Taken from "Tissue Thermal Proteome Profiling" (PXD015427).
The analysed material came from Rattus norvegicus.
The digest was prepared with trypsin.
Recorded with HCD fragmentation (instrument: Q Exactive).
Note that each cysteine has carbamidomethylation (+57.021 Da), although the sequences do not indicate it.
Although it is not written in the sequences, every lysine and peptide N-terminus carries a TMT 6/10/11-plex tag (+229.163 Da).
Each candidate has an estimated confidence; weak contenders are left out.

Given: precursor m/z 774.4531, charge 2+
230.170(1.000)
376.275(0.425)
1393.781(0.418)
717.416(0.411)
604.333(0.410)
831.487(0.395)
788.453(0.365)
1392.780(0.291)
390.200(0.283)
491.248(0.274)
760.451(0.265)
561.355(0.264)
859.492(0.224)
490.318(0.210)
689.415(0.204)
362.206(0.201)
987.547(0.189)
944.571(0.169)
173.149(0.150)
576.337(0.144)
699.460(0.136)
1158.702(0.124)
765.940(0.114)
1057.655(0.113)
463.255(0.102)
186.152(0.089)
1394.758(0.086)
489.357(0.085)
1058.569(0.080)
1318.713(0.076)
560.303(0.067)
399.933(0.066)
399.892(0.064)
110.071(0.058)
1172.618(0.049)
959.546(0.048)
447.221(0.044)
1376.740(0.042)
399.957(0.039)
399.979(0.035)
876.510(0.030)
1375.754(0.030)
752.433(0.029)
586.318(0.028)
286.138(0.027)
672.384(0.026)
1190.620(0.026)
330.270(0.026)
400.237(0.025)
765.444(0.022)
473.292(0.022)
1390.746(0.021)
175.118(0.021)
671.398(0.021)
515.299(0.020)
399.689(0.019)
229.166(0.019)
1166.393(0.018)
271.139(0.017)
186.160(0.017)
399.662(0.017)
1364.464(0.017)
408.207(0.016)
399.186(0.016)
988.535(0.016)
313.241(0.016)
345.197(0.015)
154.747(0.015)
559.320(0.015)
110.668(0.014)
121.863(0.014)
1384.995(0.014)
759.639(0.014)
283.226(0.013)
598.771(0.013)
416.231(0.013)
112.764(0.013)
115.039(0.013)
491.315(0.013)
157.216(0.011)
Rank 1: CTLLAAQANK
How sure: 99%
Modified residues: only the fixed ones
Elemental formula: C61[13C]8H120N16[15N]2O19S
Calculated mass: 1546.8907 Da
Cleavages seen: 9 of 9
Protein match: Ankyrin repeat and FYVE domain containing 1 (Ankfy1, A0A8I5Y6Q8)
Species: Rattus norvegicus
Residues the ladder does not order: none
Identified fragments: {"376.275": "y1", "490.318": "y2", "561.355": "y3", "689.415": "y4", "760.451": "y5", "831.487": "y6", "944.571": "y7", "1057.655": "y8", "1158.702": "y9", "390.200": "b1", "491.248": "b2", "604.333": "b3", "717.416": "b4", "788.453": "b5", "859.492": "b6", "987.547": "b7", "1172.618": "b9", "473.292": "y2-NH3", "671.398": "y4-H2O", "672.384": "y4-NH3", "586.318": "b3-H2O", "362.206": "a1", "463.255": "a2", "576.337": "a3", "765.444": "precursor-H2O²⁺", "765.940": "precursor-NH3²⁺", "271.139": "internal AAQ", "230.170": "cleaved tag"}